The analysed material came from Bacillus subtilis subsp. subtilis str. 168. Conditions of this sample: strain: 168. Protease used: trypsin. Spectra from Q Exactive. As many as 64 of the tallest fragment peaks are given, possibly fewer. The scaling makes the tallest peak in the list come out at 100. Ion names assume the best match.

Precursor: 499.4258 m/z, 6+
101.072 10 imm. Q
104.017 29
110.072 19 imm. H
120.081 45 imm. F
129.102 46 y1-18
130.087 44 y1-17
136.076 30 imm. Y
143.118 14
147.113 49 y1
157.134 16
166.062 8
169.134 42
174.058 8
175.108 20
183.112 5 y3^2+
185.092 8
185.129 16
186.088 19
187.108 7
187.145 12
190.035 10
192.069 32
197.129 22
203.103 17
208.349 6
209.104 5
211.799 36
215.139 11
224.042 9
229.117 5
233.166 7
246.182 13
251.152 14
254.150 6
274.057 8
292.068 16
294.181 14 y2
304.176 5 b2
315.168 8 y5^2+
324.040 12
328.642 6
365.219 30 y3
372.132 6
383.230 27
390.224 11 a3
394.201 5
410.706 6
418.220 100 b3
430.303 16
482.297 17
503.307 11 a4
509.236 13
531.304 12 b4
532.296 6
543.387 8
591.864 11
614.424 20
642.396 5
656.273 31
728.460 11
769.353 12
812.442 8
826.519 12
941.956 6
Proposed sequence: RFNIPVSGTHAHALVQAYRDEYTAFK (confidence 90%)
Modified residues: none; Elemental formula: C136H203N39O38; Theoretical neutral mass: 2990.5151 Da; Precursor mass error: -1.3 ppm; Intensity explained: 40%; Cleavages seen: 7 of 25; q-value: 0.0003; Protein: Nicotinate phosphoribosyltransferase (pncB, O32090); Protein positions: 195-220; Observed mass: 2990.511 Da